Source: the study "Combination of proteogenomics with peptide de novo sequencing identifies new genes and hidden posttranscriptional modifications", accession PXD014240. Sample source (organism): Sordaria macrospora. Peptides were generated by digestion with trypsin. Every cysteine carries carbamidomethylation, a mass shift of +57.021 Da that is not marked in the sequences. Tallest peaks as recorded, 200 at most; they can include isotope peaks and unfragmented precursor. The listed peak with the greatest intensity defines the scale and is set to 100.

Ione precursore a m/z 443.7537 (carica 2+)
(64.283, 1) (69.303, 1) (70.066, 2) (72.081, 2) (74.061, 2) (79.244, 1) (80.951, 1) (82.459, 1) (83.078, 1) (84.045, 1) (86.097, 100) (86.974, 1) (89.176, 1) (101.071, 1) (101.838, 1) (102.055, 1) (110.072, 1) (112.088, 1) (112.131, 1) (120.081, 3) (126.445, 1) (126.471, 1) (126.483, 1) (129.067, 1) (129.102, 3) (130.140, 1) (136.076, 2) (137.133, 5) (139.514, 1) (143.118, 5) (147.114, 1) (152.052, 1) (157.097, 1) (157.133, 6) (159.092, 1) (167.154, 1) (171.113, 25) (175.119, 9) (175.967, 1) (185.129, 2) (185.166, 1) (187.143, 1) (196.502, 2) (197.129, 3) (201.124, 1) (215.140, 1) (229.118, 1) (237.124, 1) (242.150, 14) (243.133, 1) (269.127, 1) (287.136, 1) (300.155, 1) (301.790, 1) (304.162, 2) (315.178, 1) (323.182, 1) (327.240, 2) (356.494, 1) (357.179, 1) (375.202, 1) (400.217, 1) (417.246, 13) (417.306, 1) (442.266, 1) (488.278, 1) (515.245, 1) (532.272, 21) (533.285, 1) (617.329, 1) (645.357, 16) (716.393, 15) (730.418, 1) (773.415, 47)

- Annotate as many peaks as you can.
  175.119,y1
304.162,y2
417.246,y3
532.272,y4
645.357,y5
323.182,y5²⁺
716.393,y6
773.415,y7
171.113,b2
242.150,b3
287.136,y2-NH3
400.217,y3-NH3
515.245,y4-NH3
143.118,a2
101.071,internal-GA-CO
129.067,internal-GA
157.133,internal-AL-CO
185.129,internal-AL
201.124,internal-LD-CO
215.140,internal-LE-CO
229.118,internal-LD
243.133,internal-LE
300.155,internal-ALD
357.179,internal-GALD
84.045,immonium E-H2O
86.097,immonium L/I
102.055,immonium E
112.088,immonium R-NH3

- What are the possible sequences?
  IGALDLER
Posterior probability: 0.99
Next best: none in contention

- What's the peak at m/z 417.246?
  Identity of m/z 417.246: y3 - the last 3 residues (LER), charge 1+.

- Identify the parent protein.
  Vacuolar protein 14 C-terminal Fig4-binding domain-containing protein (SMACR_08299, A0A8S8ZPG1), residues 19 to 26.

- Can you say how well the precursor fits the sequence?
  Theory gives m/z 443.7533; the error is then +1.0 ppm.